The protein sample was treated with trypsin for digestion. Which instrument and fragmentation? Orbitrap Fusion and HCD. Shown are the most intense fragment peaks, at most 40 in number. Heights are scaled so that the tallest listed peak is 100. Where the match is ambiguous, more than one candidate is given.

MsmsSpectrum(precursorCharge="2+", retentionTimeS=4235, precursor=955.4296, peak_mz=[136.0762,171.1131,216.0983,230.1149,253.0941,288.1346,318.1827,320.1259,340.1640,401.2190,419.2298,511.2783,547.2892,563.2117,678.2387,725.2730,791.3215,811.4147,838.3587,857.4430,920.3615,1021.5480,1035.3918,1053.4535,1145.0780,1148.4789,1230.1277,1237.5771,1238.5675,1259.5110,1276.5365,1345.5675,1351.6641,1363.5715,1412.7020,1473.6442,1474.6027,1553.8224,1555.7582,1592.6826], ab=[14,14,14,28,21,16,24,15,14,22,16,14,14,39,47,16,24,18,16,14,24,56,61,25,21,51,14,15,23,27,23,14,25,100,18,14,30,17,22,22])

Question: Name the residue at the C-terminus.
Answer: E (glutamate).

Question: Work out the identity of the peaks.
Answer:
m/z 563.21: y4
m/z 678.24: y5
m/z 791.32: y6
m/z 920.36: y7
m/z 1035.39: y8
m/z 1148.48: y9
m/z 1276.54: y10
m/z 1363.57: y11
m/z 1592.68: y13
m/z 171.11: b2
m/z 318.18: b3
m/z 419.23: b4
m/z 547.29: b5
m/z 1259.51: y10-NH3
m/z 1345.57: y11-H2O
m/z 1474.60: y12-NH3
m/z 401.22: b4-H2O
m/z 216.10: internal QS
m/z 230.11: internal TQ
m/z 253.09: internal DH
m/z 136.08: Y immonium

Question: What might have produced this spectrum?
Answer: LGFTQSQIDEIDHDYE
P(correct): 99%
Close rivals: nothing close

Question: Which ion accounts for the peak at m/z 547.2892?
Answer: The ion observed at m/z 547.2892 is b5. It represents the first 5 residues (LGFTQ), charge 1+.

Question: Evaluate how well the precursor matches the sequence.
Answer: Compared with the calculated m/z (955.4262), the error amounts to +3.6 ppm.

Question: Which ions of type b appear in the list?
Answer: b2, b3, b4 and b5.